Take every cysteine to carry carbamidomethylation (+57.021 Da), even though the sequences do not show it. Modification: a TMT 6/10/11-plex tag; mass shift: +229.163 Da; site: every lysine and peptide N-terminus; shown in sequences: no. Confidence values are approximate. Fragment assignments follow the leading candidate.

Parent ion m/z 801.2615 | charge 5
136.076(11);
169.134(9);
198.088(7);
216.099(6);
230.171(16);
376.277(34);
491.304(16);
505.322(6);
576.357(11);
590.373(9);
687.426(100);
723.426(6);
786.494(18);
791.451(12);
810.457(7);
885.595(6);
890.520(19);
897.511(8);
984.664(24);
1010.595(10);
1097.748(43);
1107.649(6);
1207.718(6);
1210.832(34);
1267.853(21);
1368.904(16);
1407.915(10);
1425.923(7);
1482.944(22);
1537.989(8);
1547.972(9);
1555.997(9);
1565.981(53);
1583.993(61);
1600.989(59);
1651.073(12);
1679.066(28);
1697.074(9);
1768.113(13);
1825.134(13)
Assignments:
376.28 y1 +K
491.30 y2 +D
590.37 y3 +V
687.43 y4 +P
786.49 y5 +V
885.60 b4
984.66 b5 +V
1097.75 b6 +I
1210.83 b7 +I
1267.85 b8 +G
1368.90 b9 +T
1425.92 b10 +G
1482.94 b11 +G
1583.99 b12 +T
1697.07 b13 +I
1768.11 b14 +A
1825.13 b15 +G
1407.92 b10-18
1565.98 b12-18
1679.07 b13-18
1556.00 a12
198.09 int. TN-18
216.10 int. TN
136.08 Y immonium
230.17 intact tag
ID: KANIVIIGTGGTIAGAGASVTNTAAYQSAVVPVDK, probability 99%
Formula: C169[13C]12H304N43[15N]3O54
Monoisotopic mass: 4001.2770 Da
Share of listed intensity explained: 76%
Bonds covered: 17 of 34
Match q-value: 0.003
Source protein: Asparaginase (ansA, Q0KAG0)
Residues: 47-81
Species: Cupriavidus necator
Observed mass: 4001.271 Da
Order not fixed by the main ion series: K1-I4, A16-V30

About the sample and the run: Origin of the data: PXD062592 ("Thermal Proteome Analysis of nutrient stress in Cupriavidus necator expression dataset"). Organism of origin: Cupriavidus necator H16. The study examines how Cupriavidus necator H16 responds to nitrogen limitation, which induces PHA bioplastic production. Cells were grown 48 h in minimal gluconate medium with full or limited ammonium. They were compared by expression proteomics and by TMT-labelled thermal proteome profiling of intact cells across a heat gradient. Recorded for this sample: strain: H16; material: cells. The enzyme used for digestion was trypsin. The instrument was Q Exactive. Processing: isotope clusters collapsed and converted to charge 1; other peaks left as measured.